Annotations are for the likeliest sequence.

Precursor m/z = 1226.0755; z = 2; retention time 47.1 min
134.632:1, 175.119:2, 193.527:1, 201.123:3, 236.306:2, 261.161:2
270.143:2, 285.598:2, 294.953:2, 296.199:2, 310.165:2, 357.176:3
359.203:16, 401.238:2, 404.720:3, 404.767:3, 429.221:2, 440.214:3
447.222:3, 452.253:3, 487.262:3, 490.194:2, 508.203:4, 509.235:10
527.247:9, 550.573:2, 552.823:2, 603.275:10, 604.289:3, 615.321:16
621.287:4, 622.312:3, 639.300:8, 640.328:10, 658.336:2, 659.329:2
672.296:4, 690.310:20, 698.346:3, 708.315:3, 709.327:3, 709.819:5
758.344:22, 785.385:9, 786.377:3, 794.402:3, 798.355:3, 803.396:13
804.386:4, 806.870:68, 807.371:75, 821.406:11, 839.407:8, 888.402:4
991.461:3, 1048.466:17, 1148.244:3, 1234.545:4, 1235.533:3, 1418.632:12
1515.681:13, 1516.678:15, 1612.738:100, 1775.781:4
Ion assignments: 175.119 (y1 +R), 359.203 (y3 +PS), 487.262 (y4 +Q), 615.321 (y5 +Q), 1048.466 (y10), 1234.545 (y11 +W), 1418.632 (y13 +PS), 709.819 (y13++), 1515.681 (y14 +P), 758.344 (y14++), 1612.738 (y15 +P), 806.870 (y15++), 888.402 (y16++ +Y), 201.123 (b2 +LS), 401.238 (b4 +LS), 839.407 (b8), 798.355 (y15-NH3++), 296.199 (b3-H2O), 658.336 (b7-H2O), 821.406 (b8-H2O), 807.371 (y15++ isotope), 1516.678 (y14 isotope)
Peptide: LSLSSSTYPPPSWGSSSDQQPSR, 0.99
PTMs: none
Calculated mass: 2450.1350 Da
Error: +0.6 ppm
Explained intensity: 69%
Cleavages seen: 12 of 22
Protein match: Serine/threonine-protein kinase PAK 5 (PAK5, Q9P286)
Protein positions: 404-426
Organism: Homo sapiens
Order not fixed by the main ion series: L1-S2, L3-S4, S5-T7, P11-S12, G14-D18, P21-S22

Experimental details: This sample is of Homo sapiens origin. The spectra were recorded with HCD fragmentation.